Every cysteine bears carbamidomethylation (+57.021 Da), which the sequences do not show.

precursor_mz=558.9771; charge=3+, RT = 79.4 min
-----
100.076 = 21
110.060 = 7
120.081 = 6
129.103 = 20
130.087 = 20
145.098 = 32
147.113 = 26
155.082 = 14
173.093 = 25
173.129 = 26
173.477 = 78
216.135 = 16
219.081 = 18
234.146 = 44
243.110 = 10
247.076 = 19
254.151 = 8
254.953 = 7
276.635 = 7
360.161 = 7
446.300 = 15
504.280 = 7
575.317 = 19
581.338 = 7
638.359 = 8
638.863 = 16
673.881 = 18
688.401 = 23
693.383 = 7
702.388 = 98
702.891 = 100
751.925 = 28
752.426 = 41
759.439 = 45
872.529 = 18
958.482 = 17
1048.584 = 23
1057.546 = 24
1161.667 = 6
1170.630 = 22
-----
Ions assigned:
120.081 → Imm-F
129.103 → y1-H2O
130.087 → y1-NH3
145.098 → a2
147.113 → y1
155.082 → b2-H2O
173.093 → b2
216.135 → y2-H2O
234.146 → y2
243.110 → GAN internal
254.151 → b3-H2O
446.300 → y4
581.338 → y10++
638.359 → y11++
673.881 → y12++
693.383 → y13-H2O++
702.388 → y13++
702.891 → y13++ M+1
751.925 → y14++
752.426 → y14++ M+1
1048.584 → y9
1161.667 → y10
What it could be:
- ATVGANLSFRPDVLSK (high, 99%)
PTMs: none
Chemical formula: C74H123N21O23
Monoisotopic mass: 1673.9101 Da
Bond coverage: 9 of 15
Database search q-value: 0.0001
Source protein: Menaquinone reductase, molybdopterin-binding-like subunit (qrcB, Q72E84)
Taxon: Nitratidesulfovibrio vulgaris
Observed mass: 1673.909 Da

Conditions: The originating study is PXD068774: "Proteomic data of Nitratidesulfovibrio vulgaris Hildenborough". Material from Nitratidesulfovibrio vulgaris str. Hildenborough was analysed. Conditions of this sample: strain: Hildenborough DSM 644; material: whole cell pellet; treatment: no sulfamethoxazole; dose: 0 µM; medium: hydrogen, acetate, sulfate; time: day 31, late stationary phase; extract: tryptic digest of crude extract. The enzyme used for digestion was trypsin. Note that the data were acquired on Orbitrap Fusion with HCD fragmentation.